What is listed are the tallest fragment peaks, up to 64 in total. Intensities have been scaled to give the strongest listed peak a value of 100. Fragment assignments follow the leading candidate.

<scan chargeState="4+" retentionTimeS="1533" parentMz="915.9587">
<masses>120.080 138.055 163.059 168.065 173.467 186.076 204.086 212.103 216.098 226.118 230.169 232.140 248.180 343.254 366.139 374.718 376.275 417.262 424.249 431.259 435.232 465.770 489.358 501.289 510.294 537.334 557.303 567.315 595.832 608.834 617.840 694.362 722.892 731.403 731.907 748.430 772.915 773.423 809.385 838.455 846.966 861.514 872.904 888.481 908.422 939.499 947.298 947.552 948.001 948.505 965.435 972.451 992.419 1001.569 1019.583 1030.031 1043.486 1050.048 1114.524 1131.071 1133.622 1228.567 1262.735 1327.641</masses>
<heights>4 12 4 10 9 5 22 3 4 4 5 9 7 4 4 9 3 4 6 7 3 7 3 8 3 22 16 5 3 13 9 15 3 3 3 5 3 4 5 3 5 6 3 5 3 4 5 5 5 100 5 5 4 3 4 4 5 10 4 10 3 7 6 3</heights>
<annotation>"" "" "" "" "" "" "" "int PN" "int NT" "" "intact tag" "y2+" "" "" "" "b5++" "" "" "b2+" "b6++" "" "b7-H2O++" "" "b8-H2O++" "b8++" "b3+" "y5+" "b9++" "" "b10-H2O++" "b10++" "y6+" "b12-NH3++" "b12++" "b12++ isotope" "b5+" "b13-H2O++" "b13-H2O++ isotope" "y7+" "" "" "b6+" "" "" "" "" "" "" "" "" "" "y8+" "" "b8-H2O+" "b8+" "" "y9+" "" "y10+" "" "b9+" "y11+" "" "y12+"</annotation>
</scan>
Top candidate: [TMT6plex]-GHLPNISANTLNTAVNAETGEVNAAYDHPLDGR - near certain
Mods: a TMT 6/10/11-plex tag on the N-terminus | Calculated monoisotopic mass: 3659.8131 Da | Precursor error: -2.0 ppm | Matched intensity: 43% | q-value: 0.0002 | Protein: Aconitate hydratase, mitochondrial (CTHT_0062780, G0SE79) | Location: 632-664

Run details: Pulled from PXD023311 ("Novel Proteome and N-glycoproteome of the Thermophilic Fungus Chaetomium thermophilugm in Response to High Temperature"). The analysed material came from Thermochaetoides thermophila. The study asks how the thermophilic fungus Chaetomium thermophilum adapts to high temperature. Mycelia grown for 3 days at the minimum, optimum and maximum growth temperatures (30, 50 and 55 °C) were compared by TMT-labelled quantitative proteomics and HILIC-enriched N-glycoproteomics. Sample details: strain: CGMCC 3.17990; material: mycelium; medium: CCM medium; time: 3 days growth; temperature: 30, 50 and 55 °C mixed in one TMT set; fraction: 15. Proteins were proteolysed with trypsin. Spectra were acquired by HCD fragmentation; the instrument was Q Exactive Plus.